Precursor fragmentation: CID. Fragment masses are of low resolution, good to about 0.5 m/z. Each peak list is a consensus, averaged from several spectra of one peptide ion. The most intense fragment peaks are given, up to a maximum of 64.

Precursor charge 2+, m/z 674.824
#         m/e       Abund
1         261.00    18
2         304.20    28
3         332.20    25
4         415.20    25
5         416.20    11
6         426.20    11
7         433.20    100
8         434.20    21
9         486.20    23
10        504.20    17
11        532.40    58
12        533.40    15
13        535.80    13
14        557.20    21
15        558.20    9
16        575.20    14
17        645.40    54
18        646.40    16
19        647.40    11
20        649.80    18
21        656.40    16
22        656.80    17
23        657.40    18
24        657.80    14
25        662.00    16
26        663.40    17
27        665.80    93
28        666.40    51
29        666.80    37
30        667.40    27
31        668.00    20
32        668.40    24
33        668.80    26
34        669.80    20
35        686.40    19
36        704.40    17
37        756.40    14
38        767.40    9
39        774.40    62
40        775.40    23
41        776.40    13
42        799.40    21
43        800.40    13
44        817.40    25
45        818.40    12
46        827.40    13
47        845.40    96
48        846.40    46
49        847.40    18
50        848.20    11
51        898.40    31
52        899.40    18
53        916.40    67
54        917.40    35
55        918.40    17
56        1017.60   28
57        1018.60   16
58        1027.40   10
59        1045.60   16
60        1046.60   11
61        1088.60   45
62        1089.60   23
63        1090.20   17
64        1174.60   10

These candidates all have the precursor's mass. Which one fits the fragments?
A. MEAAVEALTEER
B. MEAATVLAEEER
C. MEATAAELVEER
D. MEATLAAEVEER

Answer: C (MEATAAELVEER).

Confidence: 99%
Peak assignments:
mz,ion
261.00,b2
304.20,y2 or a3
332.20,b3
415.20,b4-H2O or y3-H2O
433.20,y3 or b4
486.20,b5-H2O
504.20,b5
532.40,y4
533.40,y4 13C
557.20,b6-H2O
558.20,b6-H2O 13C
575.20,b6
645.40,y5
646.40,y5 13C
665.80,p-H2O²⁺
686.40,b7-H2O
704.40,b7
756.40,y6-H2O
774.40,y6
775.40,y6 13C
799.40,b8-H2O
800.40,b8-H2O 13C
817.40,b8
818.40,b8 13C
827.40,y7-H2O
845.40,y7
846.40,y7 13C
916.40,y8
917.40,y8 13C
1017.60,y9
1018.60,y9 13C
1027.40,b10-H2O
1045.60,b10
1046.60,b10 13C
1088.60,y10
1089.60,y10 13C
1174.60,b11